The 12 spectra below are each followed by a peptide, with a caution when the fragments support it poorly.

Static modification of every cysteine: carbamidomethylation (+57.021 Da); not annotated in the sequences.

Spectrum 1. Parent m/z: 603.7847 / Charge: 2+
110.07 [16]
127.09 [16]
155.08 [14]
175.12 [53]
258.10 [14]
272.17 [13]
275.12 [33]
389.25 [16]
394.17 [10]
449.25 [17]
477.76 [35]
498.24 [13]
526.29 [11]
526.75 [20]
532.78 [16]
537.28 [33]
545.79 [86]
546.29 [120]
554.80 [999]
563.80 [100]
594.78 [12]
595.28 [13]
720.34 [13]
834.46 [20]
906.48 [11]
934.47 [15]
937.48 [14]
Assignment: GPGPGRES[Phospho]TIR, probability 0.98
Mods: phosphorylation on S8
What each peak is:
y1 175.12
y3 389.25
y8++ 498.24
y9++ 526.75
b2 155.08
y8-H3PO4++ 449.25
y9-H3PO4++ 477.76
y10-H3PO4++ 526.29
b8-H3PO4 720.34
b10-H3PO4 934.47
a2 127.09
precursor-H3PO4++ 554.80
precursor-H2O++ 594.78
precursor-H2O++ M+1 595.28

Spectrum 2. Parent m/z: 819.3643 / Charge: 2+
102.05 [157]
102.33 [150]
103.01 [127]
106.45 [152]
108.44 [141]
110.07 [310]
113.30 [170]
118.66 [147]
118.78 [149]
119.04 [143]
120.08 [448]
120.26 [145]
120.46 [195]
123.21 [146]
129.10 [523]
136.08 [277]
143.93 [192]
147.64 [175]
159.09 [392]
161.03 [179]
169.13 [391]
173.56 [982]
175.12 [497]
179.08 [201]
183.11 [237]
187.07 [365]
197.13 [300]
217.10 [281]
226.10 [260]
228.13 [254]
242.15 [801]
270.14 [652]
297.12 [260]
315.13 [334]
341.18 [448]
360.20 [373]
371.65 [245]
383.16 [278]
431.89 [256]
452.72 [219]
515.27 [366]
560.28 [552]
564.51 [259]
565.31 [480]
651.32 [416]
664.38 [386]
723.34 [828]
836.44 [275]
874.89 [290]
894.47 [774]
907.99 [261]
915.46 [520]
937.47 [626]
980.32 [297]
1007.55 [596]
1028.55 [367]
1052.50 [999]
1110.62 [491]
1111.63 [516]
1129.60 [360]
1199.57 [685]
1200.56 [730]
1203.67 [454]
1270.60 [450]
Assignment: S[Phospho]SLAFDTLYAEGQR, probability 0.55; alternatively SS[Phospho]LAFDTLYAEGQR, probability 0.45
Localization is not certain.
What each peak is (first sequence):
y1 175.12
y3 360.20
y5 560.28
y6 723.34
y8 937.47
y9 1052.50
y10 1199.57
y11 1270.60
b3-H3PO4 270.14
b4-H3PO4 341.18
internal EGQ-H2O 297.12
internal EGQ 315.13
imm(E) 102.05
imm(F) 120.08
imm(Y) 136.08
y10 M+1 1200.56

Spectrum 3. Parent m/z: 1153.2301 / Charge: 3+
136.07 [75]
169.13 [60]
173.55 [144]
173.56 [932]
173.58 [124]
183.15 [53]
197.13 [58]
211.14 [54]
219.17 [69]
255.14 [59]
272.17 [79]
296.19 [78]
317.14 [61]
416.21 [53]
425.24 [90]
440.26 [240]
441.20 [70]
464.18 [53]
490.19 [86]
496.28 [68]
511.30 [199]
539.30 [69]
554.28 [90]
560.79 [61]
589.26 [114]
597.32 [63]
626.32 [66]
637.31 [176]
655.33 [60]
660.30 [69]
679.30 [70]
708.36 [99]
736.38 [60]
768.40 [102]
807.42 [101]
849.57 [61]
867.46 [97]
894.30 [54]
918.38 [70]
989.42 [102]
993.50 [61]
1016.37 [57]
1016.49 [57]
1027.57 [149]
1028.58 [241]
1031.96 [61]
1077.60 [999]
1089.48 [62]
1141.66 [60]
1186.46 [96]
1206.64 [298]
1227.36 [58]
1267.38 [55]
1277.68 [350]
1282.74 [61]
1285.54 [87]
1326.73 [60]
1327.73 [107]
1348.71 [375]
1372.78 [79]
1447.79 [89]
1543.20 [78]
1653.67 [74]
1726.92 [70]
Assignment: YEQS[Phospho]VAEEAVVAPVVEETVAAEPIVQEAPAPR, probability 0.99
Mods: phosphorylation on S4
What each peak is:
y2 272.17
y4 440.26
y5 511.30
y7 768.40
y8 867.46
y10 1077.60
y10++ 539.30
y11 1206.64
y12 1277.68
y13 1348.71
y14 1447.79
b8 1016.37
b10 1186.46
b11 1285.54
y2-NH3 255.14
b4-H3PO4 490.19
b5-H3PO4 589.26
b6-H3PO4 660.30
b8-H3PO4 918.38
b9-H3PO4 989.42
internal PV-CO 169.13
internal PI-CO 183.15
internal PV 197.13
internal PI 211.14
internal PVV 296.19
internal PVVE 425.24
internal PVVEE 554.28
internal PVVEET 655.33
imm(Y) 136.07

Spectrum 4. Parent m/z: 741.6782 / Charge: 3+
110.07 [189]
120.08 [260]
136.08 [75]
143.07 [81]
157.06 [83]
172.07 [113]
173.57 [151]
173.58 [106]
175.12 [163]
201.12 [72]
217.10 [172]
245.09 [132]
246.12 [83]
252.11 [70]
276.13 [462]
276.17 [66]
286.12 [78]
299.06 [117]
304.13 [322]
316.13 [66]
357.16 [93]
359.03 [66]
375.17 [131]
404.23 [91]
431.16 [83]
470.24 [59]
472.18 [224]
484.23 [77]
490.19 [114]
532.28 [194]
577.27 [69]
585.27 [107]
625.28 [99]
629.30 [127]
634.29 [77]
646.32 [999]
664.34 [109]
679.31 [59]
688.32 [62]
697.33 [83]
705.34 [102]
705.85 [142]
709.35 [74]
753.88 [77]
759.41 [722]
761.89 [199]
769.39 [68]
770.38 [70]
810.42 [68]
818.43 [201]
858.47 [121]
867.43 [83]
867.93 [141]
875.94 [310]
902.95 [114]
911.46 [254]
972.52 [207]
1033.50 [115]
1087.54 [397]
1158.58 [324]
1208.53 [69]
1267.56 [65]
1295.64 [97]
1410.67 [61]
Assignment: SS[Phospho]FADILNHADNVINQQTR, probability 0.55; alternatively S[Phospho]SFADILNHADNVINQQTR, probability 0.40
Localization is not certain.
What each peak is (first sequence):
y1 175.12
y2 276.17
y3 404.23
y4 532.28
y5 646.32
y6 759.41
y7 858.47
y8 972.52
y9 1087.54
y10 1158.58
y11 1295.64
y12++ 705.34
y13++ 761.89
y14++ 818.43
y15++ 875.94
y16++ 911.46
y5-NH3 629.30
y15-NH3++ 867.43
y16-NH3++ 902.95
b2-H3PO4 157.06
b3-H3PO4 304.13
b4-H3PO4 375.17
b5-H3PO4 490.19
b9-H3PO4++ 484.23
b11-H3PO4++ 577.27
b12-H3PO4 1267.56
b12-H3PO4++ 634.29
internal NH 252.11
imm(H) 110.07
imm(F) 120.08
y12++ M+1 705.85
y15-NH3++ M+1 867.93

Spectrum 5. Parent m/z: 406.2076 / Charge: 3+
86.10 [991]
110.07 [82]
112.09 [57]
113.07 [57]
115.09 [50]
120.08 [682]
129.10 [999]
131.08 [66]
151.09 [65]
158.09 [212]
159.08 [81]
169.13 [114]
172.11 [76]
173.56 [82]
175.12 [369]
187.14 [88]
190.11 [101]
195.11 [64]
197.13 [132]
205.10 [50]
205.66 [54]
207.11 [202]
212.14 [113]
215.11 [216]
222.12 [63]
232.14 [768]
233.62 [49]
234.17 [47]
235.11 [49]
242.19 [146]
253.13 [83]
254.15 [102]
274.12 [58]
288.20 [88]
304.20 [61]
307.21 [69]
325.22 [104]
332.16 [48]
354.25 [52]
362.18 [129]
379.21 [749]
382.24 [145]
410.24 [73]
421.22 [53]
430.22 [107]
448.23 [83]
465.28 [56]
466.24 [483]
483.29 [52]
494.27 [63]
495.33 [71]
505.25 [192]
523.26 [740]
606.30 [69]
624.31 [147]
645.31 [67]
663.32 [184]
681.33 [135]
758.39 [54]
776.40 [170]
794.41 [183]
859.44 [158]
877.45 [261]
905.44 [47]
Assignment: IKT[Phospho]LGTGSFGR, probability 0.98
Mods: phosphorylation on T3
What each peak is:
y1 175.12
y2 232.14
y3 379.21
y3++ 190.11
y4 466.24
y4++ 233.62
y5 523.26
y6 624.31
y7 681.33
y8 794.41
b2 242.19
y1-NH3 158.09
y2-NH3 215.11
y3-NH3 362.18
y4-H2O 448.23
y5-H2O 505.25
y5-H2O++ 253.13
y6-H2O 606.30
y7-H2O 663.32
y7-H2O++ 332.16
y8-H2O 776.40
y9-H3PO4 877.45
b3-H3PO4 325.22
b5-H3PO4 495.33
internal GT-CO 131.08
internal GT 159.08
internal FG 205.10
internal SF-CO 207.11
internal SF 235.11
imm(L/I) 86.10
imm(R-NH3) 112.09
imm(F) 120.08

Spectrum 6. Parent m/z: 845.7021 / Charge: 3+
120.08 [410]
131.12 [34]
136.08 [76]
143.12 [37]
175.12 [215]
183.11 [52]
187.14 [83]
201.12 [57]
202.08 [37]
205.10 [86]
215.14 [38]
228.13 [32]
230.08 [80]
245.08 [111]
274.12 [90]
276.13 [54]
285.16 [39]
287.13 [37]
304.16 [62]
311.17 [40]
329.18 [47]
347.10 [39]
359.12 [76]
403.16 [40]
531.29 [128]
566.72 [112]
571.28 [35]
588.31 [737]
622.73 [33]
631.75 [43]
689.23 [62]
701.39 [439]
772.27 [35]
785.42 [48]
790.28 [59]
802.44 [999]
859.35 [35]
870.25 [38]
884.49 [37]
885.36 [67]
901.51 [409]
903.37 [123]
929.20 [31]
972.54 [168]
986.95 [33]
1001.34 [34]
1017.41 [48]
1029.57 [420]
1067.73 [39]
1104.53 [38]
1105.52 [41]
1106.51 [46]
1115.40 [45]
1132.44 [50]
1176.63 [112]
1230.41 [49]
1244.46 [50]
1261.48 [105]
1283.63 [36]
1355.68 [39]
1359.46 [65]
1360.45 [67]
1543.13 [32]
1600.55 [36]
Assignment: LCEGS[Phospho]CTLNDEFGAVTIGNIER, probability 0.95; alternatively LCEGSCT[Phospho]LNDEFGAVTIGNIER, probability 0.05
Localization is not certain.
Mods: phosphorylation on S5
What each peak is (first sequence):
y1 175.12
y2 304.16
y4 531.29
y5 588.31
y6 701.39
y7 802.44
y8 901.51
y9 972.54
y10 1029.57
y11 1176.63
b2 274.12
b3 403.16
b8 1001.34
b10 1230.41
b11 1359.46
y2-NH3 287.13
y5-NH3 571.28
y7-NH3 785.42
b6-H3PO4 689.23
b7-H3PO4 790.28
b7-H2O 870.25
b8-H3PO4 903.37
b9-H3PO4 1017.41
b10-H3PO4 1132.44
b11-H3PO4 1261.48
internal VT-H2O 183.11
internal TL-CO 187.14
internal VT 201.12
internal ND-CO 202.08
internal FG 205.10
internal TL 215.14
internal LN 228.13
internal ND 230.08
internal DE 245.08
internal FGA 276.13
internal IGN 285.16
internal TLN-H2O 311.17
internal TLN 329.18
internal CEG 347.10
internal NDE 359.12
imm(F) 120.08
b11 M+1 1360.45

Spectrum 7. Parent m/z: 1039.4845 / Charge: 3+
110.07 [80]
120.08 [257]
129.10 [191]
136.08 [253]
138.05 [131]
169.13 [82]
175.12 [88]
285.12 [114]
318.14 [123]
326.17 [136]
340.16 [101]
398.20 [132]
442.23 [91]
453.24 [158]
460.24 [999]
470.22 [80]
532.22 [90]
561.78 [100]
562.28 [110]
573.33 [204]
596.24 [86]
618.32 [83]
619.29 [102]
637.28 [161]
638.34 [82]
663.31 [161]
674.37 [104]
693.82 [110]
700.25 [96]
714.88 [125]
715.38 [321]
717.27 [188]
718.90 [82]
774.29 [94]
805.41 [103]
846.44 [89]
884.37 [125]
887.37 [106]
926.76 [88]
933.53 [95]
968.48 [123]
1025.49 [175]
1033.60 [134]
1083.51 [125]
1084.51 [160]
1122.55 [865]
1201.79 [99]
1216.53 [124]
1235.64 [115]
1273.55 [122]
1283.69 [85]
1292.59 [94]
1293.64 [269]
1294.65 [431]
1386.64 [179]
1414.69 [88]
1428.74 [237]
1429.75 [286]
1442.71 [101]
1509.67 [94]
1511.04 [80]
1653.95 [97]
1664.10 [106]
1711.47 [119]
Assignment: GHS[Phospho]NIQGLTDLGLLS[Phospho]QSLPGYMTLPSEK, probability 0.70; alternatively GHS[Phospho]NIQGLTDLGLLSQS[Phospho]LPGYMTLPSEK, probability 0.30
Localization is not certain.
What each peak is (first sequence):
y4 460.24
y5 573.33
y6 674.37
y7 805.41
y8 968.48
y9 1025.49
y10 1122.55
y10++ 561.78
y11 1235.64
y11++ 618.32
b6 717.27
b7 774.29
b8 887.37
b11 1216.53
b12 1273.55
b12++ 637.28
b13 1386.64
b13++ 693.82
y1-H2O 129.10
y4-H2O 442.23
b6-H3PO4 619.29
b6-NH3 700.25
internal PGY 318.14
internal PGYMTL 663.31
imm(H) 110.07
imm(Y) 136.08
y10++ M+1 562.28

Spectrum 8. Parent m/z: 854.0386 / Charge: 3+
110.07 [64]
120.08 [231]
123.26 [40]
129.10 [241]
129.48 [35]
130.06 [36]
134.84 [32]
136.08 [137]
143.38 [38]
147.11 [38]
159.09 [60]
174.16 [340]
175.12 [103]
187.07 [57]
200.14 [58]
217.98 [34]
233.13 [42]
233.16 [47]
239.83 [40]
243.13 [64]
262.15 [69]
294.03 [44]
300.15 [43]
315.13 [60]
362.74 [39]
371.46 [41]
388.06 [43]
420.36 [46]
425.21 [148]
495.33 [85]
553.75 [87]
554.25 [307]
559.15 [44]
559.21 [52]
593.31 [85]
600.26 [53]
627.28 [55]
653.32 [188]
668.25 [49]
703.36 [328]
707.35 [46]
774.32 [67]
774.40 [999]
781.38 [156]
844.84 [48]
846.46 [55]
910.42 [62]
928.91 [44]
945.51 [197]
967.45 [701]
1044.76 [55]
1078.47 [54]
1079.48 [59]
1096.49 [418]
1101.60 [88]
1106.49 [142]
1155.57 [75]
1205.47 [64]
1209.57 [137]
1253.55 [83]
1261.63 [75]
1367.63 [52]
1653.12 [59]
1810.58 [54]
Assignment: KAT[Phospho]IVNAGSS[Phospho]DFLEGEQVEYSR, probability 0.50; alternatively KAT[Phospho]IVNAGS[Phospho]SDFLEGEQVEYSR, probability 0.50
Localization is not certain.
What each peak is (first sequence):
y1 175.12
y2 262.15
y3 425.21
y4 554.25
y5 653.32
y6 781.38
y7 910.42
y8 967.45
y9 1096.49
y10 1209.57
b2 200.14
b5 593.31
b6 707.35
y9-H2O 1078.47
b5-H3PO4 495.33
b11-H3PO4 1106.49
b11-H3PO4++ 553.75
b12-H3PO4 1253.55
b12-H3PO4++ 627.28
internal EG 187.07
internal LE 243.13
internal LEG 300.15
internal GEQ 315.13
imm(F) 120.08
imm(Y) 136.08
y9-H2O M+1 1079.48

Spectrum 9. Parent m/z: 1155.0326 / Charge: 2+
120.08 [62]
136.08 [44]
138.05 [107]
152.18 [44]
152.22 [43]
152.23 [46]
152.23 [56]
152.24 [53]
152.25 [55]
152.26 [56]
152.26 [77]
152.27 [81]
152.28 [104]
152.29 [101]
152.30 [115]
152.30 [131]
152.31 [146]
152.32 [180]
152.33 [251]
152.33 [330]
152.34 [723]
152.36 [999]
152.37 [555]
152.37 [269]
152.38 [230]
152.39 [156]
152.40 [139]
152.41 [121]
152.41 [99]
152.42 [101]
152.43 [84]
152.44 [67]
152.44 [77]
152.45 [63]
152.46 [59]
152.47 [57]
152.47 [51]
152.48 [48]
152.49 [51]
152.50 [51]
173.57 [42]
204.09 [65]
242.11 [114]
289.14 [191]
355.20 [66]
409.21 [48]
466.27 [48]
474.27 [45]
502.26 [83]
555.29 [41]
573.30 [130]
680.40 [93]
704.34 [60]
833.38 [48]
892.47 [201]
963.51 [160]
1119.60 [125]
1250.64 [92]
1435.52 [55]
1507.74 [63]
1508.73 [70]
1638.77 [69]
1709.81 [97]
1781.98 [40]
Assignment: T[Phospho]GTLFAMEQMGVAPDLTTFAK, probability 0.65; alternatively TGT[Phospho]LFAMEQMGVAPDLTTFAK, probability 0.30
Localization is not certain.
What each peak is (first sequence):
y4 466.27
y6 680.40
y8 892.47
y9 963.51
y11 1119.60
y12 1250.64
y14 1507.74
y15 1638.77
y16 1709.81
b3-H3PO4 242.11
b4-H3PO4 355.20
b5-H3PO4 502.26
b6-H3PO4 573.30
b7-H3PO4 704.34
b8-H3PO4 833.38
imm(F) 120.08
y14 M+1 1508.73

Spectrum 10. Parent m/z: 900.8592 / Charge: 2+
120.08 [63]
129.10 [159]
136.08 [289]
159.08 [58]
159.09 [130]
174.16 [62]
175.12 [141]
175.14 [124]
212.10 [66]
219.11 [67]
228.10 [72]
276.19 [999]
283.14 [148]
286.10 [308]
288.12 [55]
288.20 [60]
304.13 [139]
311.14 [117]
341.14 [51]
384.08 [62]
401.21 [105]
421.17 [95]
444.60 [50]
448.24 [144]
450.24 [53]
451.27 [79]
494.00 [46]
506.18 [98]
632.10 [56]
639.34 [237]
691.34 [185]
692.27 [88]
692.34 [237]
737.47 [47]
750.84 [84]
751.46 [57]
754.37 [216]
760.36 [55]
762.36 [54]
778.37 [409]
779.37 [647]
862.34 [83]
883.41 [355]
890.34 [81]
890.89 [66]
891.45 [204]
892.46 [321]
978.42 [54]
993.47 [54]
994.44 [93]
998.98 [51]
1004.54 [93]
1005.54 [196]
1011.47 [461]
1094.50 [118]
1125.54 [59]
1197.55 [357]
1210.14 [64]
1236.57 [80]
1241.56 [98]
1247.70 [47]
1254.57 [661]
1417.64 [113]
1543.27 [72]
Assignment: S[Phospho]DTYGWQEDSTYIR, probability 0.70; alternatively SDT[Phospho]YGWQEDSTYIR, probability 0.30
Localization is not certain.
What each peak is (first sequence):
y1 175.12
y2 288.20
y3 451.27
y5 639.34
y6 754.37
y7 883.41
y8 1011.47
y9 1197.55
y10 1254.57
y11 1417.64
b3 384.08
y8-NH3 994.44
y10-H2O 1236.57
y12-H2O++ 750.84
b3-H3PO4 286.10
b5-H3PO4 506.18
b6-H3PO4 692.27
imm(Y) 136.08
imm(W) 159.09

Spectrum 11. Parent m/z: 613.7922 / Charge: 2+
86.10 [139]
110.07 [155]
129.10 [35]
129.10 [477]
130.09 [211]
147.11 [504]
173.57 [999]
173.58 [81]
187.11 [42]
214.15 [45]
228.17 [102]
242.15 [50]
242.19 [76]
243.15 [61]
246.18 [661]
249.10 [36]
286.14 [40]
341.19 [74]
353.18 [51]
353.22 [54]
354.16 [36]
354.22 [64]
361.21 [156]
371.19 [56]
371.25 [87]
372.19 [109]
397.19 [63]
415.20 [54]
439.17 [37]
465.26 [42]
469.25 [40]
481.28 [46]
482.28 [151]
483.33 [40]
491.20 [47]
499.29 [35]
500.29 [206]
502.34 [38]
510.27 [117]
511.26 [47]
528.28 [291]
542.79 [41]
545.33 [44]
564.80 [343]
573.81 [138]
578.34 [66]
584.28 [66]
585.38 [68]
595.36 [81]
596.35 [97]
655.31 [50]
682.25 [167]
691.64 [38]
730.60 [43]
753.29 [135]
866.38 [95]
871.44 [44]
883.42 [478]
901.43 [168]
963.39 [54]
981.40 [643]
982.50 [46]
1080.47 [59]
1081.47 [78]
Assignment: TRT[Phospho]QDAIDVK, probability 0.80; alternatively T[Phospho]RTQDAIDVK, probability 0.15
Localization is not certain.
What each peak is (first sequence):
y1 147.11
y2 246.18
y3 361.21
y5 545.33
b3 439.17
b5 682.25
b6 753.29
b7 866.38
b8 981.40
b8++ 491.20
b9 1080.47
y1-H2O 129.10
y1-NH3 130.09
y2-H2O 228.17
y8-H3PO4 871.44
b3-H3PO4 341.19
b4-H3PO4 469.25
b5-H3PO4 584.28
b6-H3PO4 655.31
b8-H3PO4 883.42
b8-H2O 963.39
b9-H3PO4 982.50
precursor-H3PO4++ 564.80
imm(L/I) 86.10
b9 M+1 1081.47

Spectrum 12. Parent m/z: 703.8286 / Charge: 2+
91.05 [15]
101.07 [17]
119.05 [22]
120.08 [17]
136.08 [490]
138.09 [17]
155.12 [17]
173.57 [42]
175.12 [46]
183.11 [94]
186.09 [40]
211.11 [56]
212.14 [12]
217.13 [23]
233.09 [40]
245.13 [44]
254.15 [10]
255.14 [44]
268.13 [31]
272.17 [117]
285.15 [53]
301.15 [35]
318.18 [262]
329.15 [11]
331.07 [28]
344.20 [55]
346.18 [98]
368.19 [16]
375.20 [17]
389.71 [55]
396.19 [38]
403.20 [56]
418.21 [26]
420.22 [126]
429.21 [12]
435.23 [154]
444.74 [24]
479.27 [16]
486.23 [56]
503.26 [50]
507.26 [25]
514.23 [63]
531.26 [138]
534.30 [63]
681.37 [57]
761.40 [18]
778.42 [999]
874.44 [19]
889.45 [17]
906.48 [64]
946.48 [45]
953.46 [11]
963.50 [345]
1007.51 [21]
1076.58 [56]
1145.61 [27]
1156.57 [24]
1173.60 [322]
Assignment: YS[Phospho]IGQPFVYPR, probability 0.99
Mods: phosphorylation on S2
What each peak is:
y1 175.12
y2 272.17
y3 435.23
y4 534.30
y5 681.37
y6 778.42
y6++ 389.71
y7 906.48
y8 963.50
y9 1076.58
b2 331.07
y2-NH3 255.14
y3-NH3 418.21
y6-NH3 761.40
y7-NH3 889.45
y8-NH3 946.48
y10-H3PO4 1145.61
b2-H3PO4 233.09
b3-H3PO4 346.18
b4-H3PO4 403.20
b5-H3PO4 531.26
b8-H3PO4 874.44
internal GQ 186.09
internal PF-CO 217.13
internal PF 245.13
internal PFV 344.20
internal PFVY 507.26
imm(Q) 101.07
imm(F) 120.08
imm(Y) 136.08

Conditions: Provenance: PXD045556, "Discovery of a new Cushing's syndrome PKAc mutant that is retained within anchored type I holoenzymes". The study's record names Escherichia coli and Homo sapiens. This study characterises a Cushing's syndrome driver mutation in the PKA catalytic subunit (PKAc W196G). These runs measure autophosphorylation of wild-type and W196G PKAc proteins purified from E. coli, comparing tryptic digests of the two forms by quantitative mass spectrometry.